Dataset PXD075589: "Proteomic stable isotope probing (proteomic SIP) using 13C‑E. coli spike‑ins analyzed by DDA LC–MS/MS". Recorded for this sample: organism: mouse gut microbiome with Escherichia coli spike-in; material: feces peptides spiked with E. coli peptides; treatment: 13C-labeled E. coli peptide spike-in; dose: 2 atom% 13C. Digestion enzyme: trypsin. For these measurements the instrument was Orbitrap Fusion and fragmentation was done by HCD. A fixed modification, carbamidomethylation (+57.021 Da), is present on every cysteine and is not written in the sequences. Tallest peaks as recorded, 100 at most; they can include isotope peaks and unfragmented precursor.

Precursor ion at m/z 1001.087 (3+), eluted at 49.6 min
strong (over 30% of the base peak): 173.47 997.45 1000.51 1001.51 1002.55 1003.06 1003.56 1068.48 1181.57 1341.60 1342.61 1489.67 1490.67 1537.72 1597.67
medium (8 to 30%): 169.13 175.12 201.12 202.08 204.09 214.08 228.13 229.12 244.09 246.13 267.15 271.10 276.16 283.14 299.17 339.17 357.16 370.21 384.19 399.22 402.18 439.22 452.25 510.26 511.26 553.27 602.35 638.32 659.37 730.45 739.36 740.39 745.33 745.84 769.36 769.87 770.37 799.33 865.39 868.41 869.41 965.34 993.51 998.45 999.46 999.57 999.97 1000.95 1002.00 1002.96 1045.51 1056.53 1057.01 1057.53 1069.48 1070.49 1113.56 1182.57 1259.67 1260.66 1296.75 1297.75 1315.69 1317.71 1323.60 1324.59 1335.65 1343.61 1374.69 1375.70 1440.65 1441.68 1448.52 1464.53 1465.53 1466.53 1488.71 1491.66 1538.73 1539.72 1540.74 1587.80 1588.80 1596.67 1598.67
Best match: GSSLGCGEGCGPQGCPVCLAEETQAYEK - very likely
Molecular formula: C120H189N35O47S4 | Calculated monoisotopic mass: 3000.2358 Da | Share of listed intensity explained: 37% | Backbone bonds with an ion: 13 of 27 | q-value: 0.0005 | Precursor neutral mass: 3000.239 Da | Order not fixed by the main ion series: G1-C10, G11-C15, E27-K28
Ions assigned:
1068.48 y9
997.45 y8
1341.60 y11
1342.61 y11 M+1
1537.72 y13
1181.57 y10
1538.73 y13 M+1
868.41 y7
1464.53 b15
1069.48 y9 M+1
739.36 y6
1343.61 y11 M+2
1539.72 y13 M+2
998.45 y8 M+1
384.19 b5-H2O
1323.60 y11-H2O
510.26 y4
1324.59 y11-NH3
276.16 y2
1440.65 y12
214.08 b3-H2O
769.87 y13 2+ M+1
869.41 y7 M+1
357.16 int. CPV
999.46 y8 M+2
1466.53 b15 M+2
769.36 y13 2+
965.34 b10
770.37 y13 2+ M+2
1182.57 y10 M+1
1070.49 y9 M+2
439.22 y3
1465.53 b15 M+1
638.32 y5
283.14 int. GPQ
244.09 int. GEG
511.26 y4 M+1